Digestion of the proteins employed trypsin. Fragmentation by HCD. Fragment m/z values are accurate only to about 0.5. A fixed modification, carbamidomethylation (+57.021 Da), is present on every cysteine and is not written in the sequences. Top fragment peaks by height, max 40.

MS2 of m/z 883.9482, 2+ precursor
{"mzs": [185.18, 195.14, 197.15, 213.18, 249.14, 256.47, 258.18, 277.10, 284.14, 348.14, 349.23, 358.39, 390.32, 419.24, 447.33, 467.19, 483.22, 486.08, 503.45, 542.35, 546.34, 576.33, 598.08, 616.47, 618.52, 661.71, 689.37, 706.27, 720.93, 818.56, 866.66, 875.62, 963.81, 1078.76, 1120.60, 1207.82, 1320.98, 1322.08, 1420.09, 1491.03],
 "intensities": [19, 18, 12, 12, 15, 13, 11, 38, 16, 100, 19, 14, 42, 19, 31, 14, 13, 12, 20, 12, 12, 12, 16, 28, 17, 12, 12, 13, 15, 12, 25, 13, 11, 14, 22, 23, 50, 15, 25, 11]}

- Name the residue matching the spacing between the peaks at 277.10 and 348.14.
  Gap: 71.04 | Match: alanine (A) | Residue mass: 71.04

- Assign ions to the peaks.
  * 390.32 = y3
* 503.45 = y4
* 616.47 = y5
* 963.81 = y8
* 1078.76 = y9
* 1207.82 = y10
* 1320.98 = y11
* 1420.09 = y12
* 1491.03 = y13
* 277.10 = b2
* 348.14 = b3
* 447.33 = b4
* 689.37 = b6
* 258.18 = y2-H2O
* 542.35 = b5-H2O
* 249.14 = a2
* 419.24 = a4
* 1322.08 = y11 iso1

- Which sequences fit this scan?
  M[+15.9949]EAVLEDAYILINEK, 99%

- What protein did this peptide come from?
  Chaperonin GroEL (groEL, Q9RWQ9), residues 209 to 223.